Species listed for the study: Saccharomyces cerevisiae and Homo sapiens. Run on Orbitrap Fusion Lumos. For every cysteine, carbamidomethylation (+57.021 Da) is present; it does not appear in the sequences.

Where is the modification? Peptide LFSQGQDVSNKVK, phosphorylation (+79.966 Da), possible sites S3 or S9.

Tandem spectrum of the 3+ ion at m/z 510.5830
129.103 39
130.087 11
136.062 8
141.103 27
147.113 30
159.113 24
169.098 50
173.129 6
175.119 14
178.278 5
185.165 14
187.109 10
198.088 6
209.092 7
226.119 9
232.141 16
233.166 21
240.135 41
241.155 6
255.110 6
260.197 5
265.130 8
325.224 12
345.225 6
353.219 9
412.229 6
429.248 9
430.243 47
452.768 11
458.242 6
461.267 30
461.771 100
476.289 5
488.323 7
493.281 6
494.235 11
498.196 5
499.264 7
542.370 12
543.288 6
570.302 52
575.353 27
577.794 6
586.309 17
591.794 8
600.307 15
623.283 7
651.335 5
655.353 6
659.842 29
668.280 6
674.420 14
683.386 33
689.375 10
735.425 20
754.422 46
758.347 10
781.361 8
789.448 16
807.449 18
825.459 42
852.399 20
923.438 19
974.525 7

The modified residue is S3: LFS(ph)QGQDVSNKVK. Take y5 at 575.353, y6 at 674.420 and y7 at 789.448: this evidence fits S3 and not S9.

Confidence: 0.99
Fragment annotation: y1 147.113, y4 488.323, y5 575.353, y6 674.420, y7 789.448, y9 974.525, y1-H2O 129.103, y1-NH3 130.087, y10-NH3(2+) 543.288, y11-H3PO4(2+) 586.309, y12-H3PO4(2+) 659.842, b4-H3PO4 458.242, b7-H3PO4 758.347, a2 233.166